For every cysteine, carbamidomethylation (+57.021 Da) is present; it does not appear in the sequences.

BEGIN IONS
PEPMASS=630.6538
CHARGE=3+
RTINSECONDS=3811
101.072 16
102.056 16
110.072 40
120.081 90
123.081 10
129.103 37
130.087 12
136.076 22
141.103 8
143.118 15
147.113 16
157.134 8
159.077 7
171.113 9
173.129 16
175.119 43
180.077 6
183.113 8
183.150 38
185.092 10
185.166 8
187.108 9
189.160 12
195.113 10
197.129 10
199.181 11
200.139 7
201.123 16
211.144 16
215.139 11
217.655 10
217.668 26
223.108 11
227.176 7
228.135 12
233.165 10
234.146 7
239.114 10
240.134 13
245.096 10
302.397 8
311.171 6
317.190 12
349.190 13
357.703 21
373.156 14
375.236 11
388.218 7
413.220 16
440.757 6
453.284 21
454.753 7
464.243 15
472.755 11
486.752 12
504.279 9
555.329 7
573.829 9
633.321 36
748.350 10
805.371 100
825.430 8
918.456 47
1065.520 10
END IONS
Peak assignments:
175.119 → y1 +R
375.236 → y3 +TV
504.279 → y4 +E
633.321 → y5 +E
748.350 → y6 +D
805.371 → y7 +G
918.456 → y8 +L
1065.520 → y9 +F
211.144 → b2 +PI
453.284 → b3 +K[GG]
349.190 → b5^2 +PM[Oxidation]
825.430 → b6 +Q
413.220 → b6^2
486.752 → b7^2 +F
183.150 → a2
143.118 → int(LG-CO)
171.113 → int(LG)
173.129 → int(TV-CO)
183.113 → int(TV-H2O)
201.123 → int(TV)
245.096 → int(PM[Oxidation])
373.156 → int(PM[Oxidation]Q)
101.072 → Imm-Q
102.056 → Imm-E
120.081 → Imm-F
Plausible peptides:
#1 PIK[GG]PM[Oxidation]QFLGDEETVR (98%)
Modifications: a diglycine remnant of ubiquitin on K3 and oxidation on M5; Elemental formula: C82H132N22O27S; Error: +2.3 ppm; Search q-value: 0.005; Protein: Phosphoglycerate mutase 1 (PGAM1, P18669); Protein positions: 226-240; Observed mass: 1888.940 Da; Residues whose order the peaks leave open: P1-I2, P4-M5, T13-V14

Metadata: The specimen is from Homo sapiens. Proteolytic enzyme: trypsin. These are HCD spectra acquired on Q Exactive.